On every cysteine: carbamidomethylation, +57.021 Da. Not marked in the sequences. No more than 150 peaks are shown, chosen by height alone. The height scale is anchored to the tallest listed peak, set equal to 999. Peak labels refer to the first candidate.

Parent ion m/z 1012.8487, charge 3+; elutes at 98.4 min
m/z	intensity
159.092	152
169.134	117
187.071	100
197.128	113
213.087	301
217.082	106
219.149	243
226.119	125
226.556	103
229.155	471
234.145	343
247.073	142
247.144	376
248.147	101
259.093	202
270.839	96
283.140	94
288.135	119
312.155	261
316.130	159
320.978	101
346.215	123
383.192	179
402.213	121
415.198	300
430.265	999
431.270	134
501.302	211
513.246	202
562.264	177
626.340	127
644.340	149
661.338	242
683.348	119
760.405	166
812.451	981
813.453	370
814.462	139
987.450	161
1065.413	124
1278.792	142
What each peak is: y2 +SK at 234.15, y4 +PV at 430.27, y5 +A at 501.30, y8 +PDV at 812.45, b2 +VF at 247.14, b3 +V at 346.22, b5 +WE at 661.34, b6 +V at 760.41, a2 at 219.15, internal VP-CO at 169.13, internal DA at 187.07, internal VP at 197.13, internal PD at 213.09, internal TD at 217.08, internal PQ at 226.12, internal EE at 259.09, internal PQG at 283.14, internal WE-CO at 288.14, internal PDV at 312.16, internal WE at 316.13, internal PDVA at 383.19, internal VWE at 415.20, internal FVWE at 562.26, internal PQGFTL at 644.34, imm W at 159.09, b2 M+1 at 248.15, y4 M+1 at 431.27, y8 M+1 at 813.45, y8 M+2 at 814.46
Peptide call: VFVWEVPQGFTLYTDAEEIPDVAPVSK
Match probability: 90%
PTMs: none
Calculated mass: 3035.5168 Da
Precursor mass error: +2.5 ppm
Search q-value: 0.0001
Protein: Coronin (MMYC01_204312, A0A175W5J3)
Order not fixed by the main ion series: V1-F2, W4-E5, P7-I19, P20-V22, P24-V25, S26-K27

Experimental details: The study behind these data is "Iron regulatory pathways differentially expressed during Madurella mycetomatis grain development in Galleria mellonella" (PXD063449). The sample comes from Madurella mycetomatis. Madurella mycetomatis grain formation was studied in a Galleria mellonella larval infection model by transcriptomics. Sample details: strain: MM55; material: mycelia; treatment: iron limitation; time: 7 days; medium: iron-deplete yeast nitrogen base with glucose and glutamine, pH 6.5; extract: SDS lysate, FASP tryptic digest. Protease used: trypsin. Spectra were acquired by HCD fragmentation; the instrument was Q Exactive.